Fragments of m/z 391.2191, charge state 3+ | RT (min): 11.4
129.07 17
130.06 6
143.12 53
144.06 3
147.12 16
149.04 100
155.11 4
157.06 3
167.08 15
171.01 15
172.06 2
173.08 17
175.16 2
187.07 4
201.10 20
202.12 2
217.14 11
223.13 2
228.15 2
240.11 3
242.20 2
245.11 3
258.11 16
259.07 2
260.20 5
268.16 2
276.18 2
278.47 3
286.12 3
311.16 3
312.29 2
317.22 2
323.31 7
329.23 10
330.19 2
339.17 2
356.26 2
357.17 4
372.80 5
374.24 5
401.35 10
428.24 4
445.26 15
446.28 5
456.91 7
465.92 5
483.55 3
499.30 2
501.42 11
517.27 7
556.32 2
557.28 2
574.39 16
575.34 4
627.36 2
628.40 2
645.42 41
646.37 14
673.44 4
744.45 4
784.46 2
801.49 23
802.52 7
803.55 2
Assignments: 129.07: y1-H2O, 143.12: a2, 147.12: y1, 171.01: b2, 242.20: b3, 323.31: y6++, 372.80: y7++, 374.24: y3, 401.35: y8++, 445.26: y4, 446.28: y4 isotope, 465.92: y9++, 501.42: y10++, 574.39: y5, 575.34: y5 isotope, 628.40: y6-NH3, 645.42: y6, 646.37: y6 isotope, 744.45: y7, 801.49: y8, 802.52: y8 isotope
Potential peptides:
1) AVAEGVAEAARK, secure, 99%
Modified residues: none
Precursor mass error: -0.2 ppm
Intensity explained: 49%
Bond coverage: 9 of 11
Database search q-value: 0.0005
Taxon: Ruminiclostridium cellulolyticum
Neutral mass: 1170.635 Da
Order not fixed by the main ion series: A1-V2, A10-R11

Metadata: Cell pellets lysed in SDS/DTT buffer at 60 °C, TCA/acetone precipitation, filter-aided sample preparation with Trypsin/LysC digestion; 2D-LC-MS/MS, label-free, on an Orbitrap instrument. Sample details: organism: Ruminiclostridium cellulolyticum + Desulfovibrio vulgaris + Methanospirillum hungatei + Methanosaeta concilii; strain: H10 + Hildenborough + JF-1 + GP6; material: cells (quad-culture cell pellet); medium: modified VM medium with 10 g/L cellulose. The sample was digested using trypsin. Acquired on LTQ Orbitrap Elite with HCD. Expect fragment mass errors of up to 0.5 m/z.